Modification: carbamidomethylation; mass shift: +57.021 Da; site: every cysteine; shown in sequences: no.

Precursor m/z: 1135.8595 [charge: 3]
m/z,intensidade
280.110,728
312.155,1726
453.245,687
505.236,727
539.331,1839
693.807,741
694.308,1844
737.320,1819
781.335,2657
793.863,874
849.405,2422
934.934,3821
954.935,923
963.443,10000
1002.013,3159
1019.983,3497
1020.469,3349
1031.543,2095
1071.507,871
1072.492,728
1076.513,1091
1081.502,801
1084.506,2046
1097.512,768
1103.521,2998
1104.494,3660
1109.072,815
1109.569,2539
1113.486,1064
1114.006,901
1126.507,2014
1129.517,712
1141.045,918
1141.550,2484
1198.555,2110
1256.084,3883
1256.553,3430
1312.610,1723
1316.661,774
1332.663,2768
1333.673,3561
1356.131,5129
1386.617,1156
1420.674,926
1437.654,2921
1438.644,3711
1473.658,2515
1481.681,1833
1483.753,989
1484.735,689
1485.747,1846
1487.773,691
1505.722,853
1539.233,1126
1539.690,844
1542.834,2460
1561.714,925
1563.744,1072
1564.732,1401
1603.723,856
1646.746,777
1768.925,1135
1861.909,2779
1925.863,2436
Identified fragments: {"505.236": "y4", "849.405": "y7 +SEK", "1386.617": "y12", "693.807": "y12++", "1473.658": "y13 +S", "737.320": "y13++", "793.863": "y14++ +L", "934.934": "y17++ +PGQ", "1925.863": "y18 +G", "963.443": "y18++", "1019.983": "y19++ +I", "1084.506": "y20++ +E", "1141.045": "y21++ +L", "1198.555": "y22++ +D", "1256.084": "y23++ +D", "1312.610": "y24++ +L", "1356.131": "y25++ +S", "1437.654": "y26++ +Y", "694.308": "b6", "781.335": "b7 +S", "954.935": "y18-NH3++", "312.155": "b3-H2O", "1129.517": "parent-H2O+++", "1141.550": "y21++ isotope"}
Peptide matches:
1. ISENSYSLDDLEIGPGQLSSSTFDSEKNESR selected as M+1 [highly likely]
PTMs: none
Chemical formula: C142H222N38O59
Matched intensity: 47%
Backbone bonds with an ion: 15 of 30

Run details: Sample source (organism): Homo sapiens. The study asks how the preservation method of human colon mucosal biopsies affects quantitative proteome results. Biopsies from two healthy participants were snap frozen, stored in RNAlater, or formalin-fixed and paraffin-embedded either immediately or after 30 min at room temperature. Three biopsies per method and participant were analysed by label-free proteomics. Peptides were produced with trypsin as the protease. Method used for fragmentation: HCD.